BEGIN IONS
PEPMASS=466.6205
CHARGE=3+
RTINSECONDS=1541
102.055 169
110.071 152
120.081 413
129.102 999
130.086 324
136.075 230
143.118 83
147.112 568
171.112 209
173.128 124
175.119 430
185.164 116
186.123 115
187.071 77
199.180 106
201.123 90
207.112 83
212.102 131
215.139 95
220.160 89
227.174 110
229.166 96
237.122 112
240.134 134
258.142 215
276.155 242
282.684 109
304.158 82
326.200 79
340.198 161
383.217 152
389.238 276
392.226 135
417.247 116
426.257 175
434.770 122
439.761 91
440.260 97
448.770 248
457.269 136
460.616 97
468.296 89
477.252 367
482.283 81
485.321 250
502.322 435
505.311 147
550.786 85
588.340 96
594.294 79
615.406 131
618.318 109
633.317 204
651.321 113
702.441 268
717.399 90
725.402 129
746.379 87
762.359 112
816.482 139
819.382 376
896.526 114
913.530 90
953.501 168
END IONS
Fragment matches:
m/z 147.112: y1
m/z 276.155: y2
m/z 389.238: y3
m/z 502.322: y4
m/z 615.406: y5
m/z 702.441: y6
m/z 816.482: y7
m/z 913.530: y8
m/z 457.269: y8^2+
m/z 485.321: b4
m/z 392.226: b7^2+
m/z 896.526: b8
m/z 448.770: b8^2+
m/z 505.311: b9^2+
m/z 129.102: y1-H2O
m/z 130.086: y1-NH3
m/z 258.142: y2-H2O
m/z 468.296: b4-NH3
m/z 282.684: b5-H2O^2+
m/z 340.198: b6-NH3^2+
m/z 383.217: b7-H2O^2+
m/z 439.761: b8-H2O^2+
m/z 440.260: b8-NH3^2+
m/z 460.616: precursor-H2O^3+
m/z 102.055: immonium E
Best match: RKVTPNSIIIEK
Confidence: very strong
Other contenders: none found
Mods: none
Error: -0.4 ppm
Intensity explained: 50%
Backbone bonds with an ion: 8 of 11
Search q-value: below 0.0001
Measured neutral mass: 1396.840 Da
Residues the ladder does not order: R1-T4
Likely also present: LGESEIER/2 at m/z 466.74, with b2 171.112, y1 175.119, y3 417.247, y5 633.317, y6 762.359, y7 819.382

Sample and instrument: Taxon: Nasonia vitripennis. Protease used: trypsin. Source instrument: Q Exactive HF.